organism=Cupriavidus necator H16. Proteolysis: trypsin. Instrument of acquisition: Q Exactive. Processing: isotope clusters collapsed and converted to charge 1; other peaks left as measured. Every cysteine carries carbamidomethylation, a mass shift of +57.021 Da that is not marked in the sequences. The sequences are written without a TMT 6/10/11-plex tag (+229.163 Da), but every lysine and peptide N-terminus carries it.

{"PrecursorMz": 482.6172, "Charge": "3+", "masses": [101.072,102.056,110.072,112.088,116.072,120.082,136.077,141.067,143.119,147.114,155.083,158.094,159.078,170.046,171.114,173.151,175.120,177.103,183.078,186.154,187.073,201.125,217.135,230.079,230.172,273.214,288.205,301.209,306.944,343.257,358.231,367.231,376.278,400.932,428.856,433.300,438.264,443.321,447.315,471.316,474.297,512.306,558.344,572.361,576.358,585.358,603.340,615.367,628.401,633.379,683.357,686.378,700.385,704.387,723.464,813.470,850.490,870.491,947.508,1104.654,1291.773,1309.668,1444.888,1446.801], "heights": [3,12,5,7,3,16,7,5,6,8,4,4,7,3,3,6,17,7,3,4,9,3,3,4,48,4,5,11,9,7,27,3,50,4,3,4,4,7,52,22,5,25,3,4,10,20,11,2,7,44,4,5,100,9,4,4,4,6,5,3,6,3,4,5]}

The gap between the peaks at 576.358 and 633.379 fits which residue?
Observed difference: 57.021. Matching residue: glycine (G). Residue mass: 57.021.

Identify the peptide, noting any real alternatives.
AGLNDLGQ(+0.98)AK
Match probability: 99%

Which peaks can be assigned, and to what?
700.385 = b5, 447.315 = y2, 376.278 = y1, 230.172 = intact tag, 633.379 = y4, 358.231 = b2, 471.316 = b3, 585.358 = b4, 301.209 = b1, 576.358 = y3, 187.073 = int GQ(+0.98), 443.321 = a3, 159.078 = int GQ(+0.98)-CO, 143.119 = int GL-CO, 870.491 = b7, 230.079 = int ND, 273.214 = a1, 813.470 = b6, 683.357 = b5-NH3, 171.114 = int GL, 558.344 = y3-H2O, 615.367 = y4-H2O